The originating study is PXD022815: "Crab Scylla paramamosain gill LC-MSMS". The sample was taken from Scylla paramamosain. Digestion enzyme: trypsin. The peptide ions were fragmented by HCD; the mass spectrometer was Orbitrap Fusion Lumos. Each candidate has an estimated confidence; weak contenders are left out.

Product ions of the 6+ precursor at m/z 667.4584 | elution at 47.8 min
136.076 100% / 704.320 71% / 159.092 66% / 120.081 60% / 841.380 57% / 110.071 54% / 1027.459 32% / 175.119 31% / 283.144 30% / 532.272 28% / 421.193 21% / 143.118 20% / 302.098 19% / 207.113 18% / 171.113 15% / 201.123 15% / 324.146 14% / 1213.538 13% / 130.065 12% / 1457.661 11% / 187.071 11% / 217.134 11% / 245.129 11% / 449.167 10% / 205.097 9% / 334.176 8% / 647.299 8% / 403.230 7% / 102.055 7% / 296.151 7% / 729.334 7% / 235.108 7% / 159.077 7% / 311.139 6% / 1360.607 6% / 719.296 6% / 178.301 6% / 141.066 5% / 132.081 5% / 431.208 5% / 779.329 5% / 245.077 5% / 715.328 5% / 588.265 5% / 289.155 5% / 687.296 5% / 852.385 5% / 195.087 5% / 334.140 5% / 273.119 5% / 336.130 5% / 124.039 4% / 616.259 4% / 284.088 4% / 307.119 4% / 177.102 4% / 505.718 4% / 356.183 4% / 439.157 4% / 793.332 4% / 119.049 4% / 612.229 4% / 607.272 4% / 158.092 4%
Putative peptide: VAYFGEDIGM[Oxidation]NSHHVHWHM[Oxidation]DFPFWWHGDEIDR (prob. 90%)
Formula: C184H239N49O50S2; Calculated mass: 3998.7107 Da; Explained intensity: 88%; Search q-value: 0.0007; Measured neutral mass: 3998.707 Da; Order not shown by the fragments: V1-A2, F4-F21, I30-D31
Identified fragments:
| m/z | ion |
|---|---|
| 102.055 | imm. E |
| 110.071 | imm. H |
| 120.081 | imm. F |
| 136.076 | imm. Y |
| 143.118 | a(2) |
| 158.092 | y(1)-17 |
| 159.077 | internal-GE-28 |
| 159.092 | imm. W |
| 171.113 | b(2) |
| 175.119 | y(1) |
| 177.102 | internal-FG-28 |
| 187.071 | internal-GE |
| 195.087 | internal-HG |
| 205.097 | internal-FG |
| 207.113 | internal-AY-28 |
| 217.134 | internal-FP-28 |
| 235.108 | internal-AY |
| 245.077 | internal-ED |
| 245.129 | internal-FP |
| 273.119 | y(2)-17 |
| 283.144 | internal-YF-28 |
| 284.088 | internal-GED-18 |
| 296.151 | internal-HW-28 |
| 302.098 | internal-GED |
| 311.139 | internal-YF |
| 324.146 | internal-HW |
| 334.140 | internal-FGE |
| 334.176 | b(3) |
| 403.230 | y(3) |
| 421.193 | y(7)^2 |
| 431.208 | internal-PFW |
| 439.157 | internal-HGDE |
| 449.167 | internal-FGED |
| 505.718 | y(8)-17^2 |
| 532.272 | y(4) |
| 607.272 | y(9)^2 |
| 647.299 | y(5) |
| 687.296 | y(6)-17 |
| 704.320 | y(6) |
| 729.334 | y(11)^2 |
| 779.329 | b(14)-17^2 |
| 841.380 | y(7) |
| 1027.459 | y(8) |
| 1360.607 | y(10) |
| 1457.661 | y(11) |